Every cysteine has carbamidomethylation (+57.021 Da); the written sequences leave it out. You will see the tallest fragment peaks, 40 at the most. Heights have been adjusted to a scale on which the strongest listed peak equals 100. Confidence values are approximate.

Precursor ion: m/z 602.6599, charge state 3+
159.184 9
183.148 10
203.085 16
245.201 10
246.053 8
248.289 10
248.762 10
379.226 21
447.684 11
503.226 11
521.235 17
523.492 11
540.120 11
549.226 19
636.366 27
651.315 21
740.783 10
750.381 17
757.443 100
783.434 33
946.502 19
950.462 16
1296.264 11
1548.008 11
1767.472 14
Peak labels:
757.443 → y7
379.226 → y7++
651.315 → b6
750.381 → b7 +V
950.462 → b9 +AE
Matches:
1) GHVIDQ[Deamidated]VAEVPLVVSDK [80%]

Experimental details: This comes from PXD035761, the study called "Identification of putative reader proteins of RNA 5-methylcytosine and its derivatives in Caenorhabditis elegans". The sample under study is from Caenorhabditis elegans. Experimental condition: material: whole worm lysate, RNA bait pulldown; time: gravid adult; medium: NGM plates with E. coli HB101. The enzyme used for digestion was trypsin. Measurements were performed with Q Exactive as the instrument. The peak lists were processed by MaxQuant, which moves fragments of known charge to their 1+ m/z.